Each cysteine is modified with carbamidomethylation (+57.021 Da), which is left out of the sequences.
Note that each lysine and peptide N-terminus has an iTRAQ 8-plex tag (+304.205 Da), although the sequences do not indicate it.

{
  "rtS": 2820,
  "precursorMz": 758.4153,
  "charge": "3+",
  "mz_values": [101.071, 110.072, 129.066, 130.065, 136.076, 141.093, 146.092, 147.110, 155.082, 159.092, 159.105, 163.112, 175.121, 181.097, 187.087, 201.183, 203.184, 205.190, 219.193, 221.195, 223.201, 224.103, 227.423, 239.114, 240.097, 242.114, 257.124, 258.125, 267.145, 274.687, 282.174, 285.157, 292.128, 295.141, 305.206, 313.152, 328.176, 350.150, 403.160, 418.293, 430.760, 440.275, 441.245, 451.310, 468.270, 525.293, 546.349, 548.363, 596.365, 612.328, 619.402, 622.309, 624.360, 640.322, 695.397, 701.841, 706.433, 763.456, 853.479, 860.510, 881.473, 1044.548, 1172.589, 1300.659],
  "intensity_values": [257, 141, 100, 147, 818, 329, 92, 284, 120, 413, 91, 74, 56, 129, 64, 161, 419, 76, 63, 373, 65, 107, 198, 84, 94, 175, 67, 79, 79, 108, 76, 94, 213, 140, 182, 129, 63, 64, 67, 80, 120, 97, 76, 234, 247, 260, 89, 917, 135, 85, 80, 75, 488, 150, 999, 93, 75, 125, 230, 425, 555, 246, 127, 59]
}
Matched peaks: 451.31: y1 +K, 548.36: y2 +P, 274.69: y2^2, 619.40: y3 +A, 706.43: y4 +S, 763.46: y5 +G, 860.51: y6 +P, 430.76: y6^2, 468.27: b1 +Y, 525.29: b2 +G, 624.36: b3 +V, 695.40: b4 +A, 881.47: b5 +W, 1044.55: b6 +Y, 1172.59: b7 +Q, 1300.66: b8 +Q, 440.28: a1, 596.37: a3, 853.48: a5, 155.08: internal-PG, 257.12: internal-QQ, 292.13: internal-YQ, 101.07: imm. Q, 136.08: imm. Y, 159.09: imm. W
Possible sequences: {"YGVAWYQQLPGSAPK": "almost certain"}
Molecular formula: C93[13C]14H161N25[15N]2O27 | Precursor error: -9.9 ppm | Intensity explained: 60% | Bonds covered: 14 of 14 | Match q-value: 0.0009 | Measured neutral mass: 2272.224 Da

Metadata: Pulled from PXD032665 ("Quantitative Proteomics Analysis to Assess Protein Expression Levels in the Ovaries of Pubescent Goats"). Biological source: Capra hircus. Sample details: strain: Anhui white goat; material: ovary; itraq mix: prepubertal and pubertal ovaries. Protein cleavage by trypsin. The instrument in this experiment was Q Exactive HF.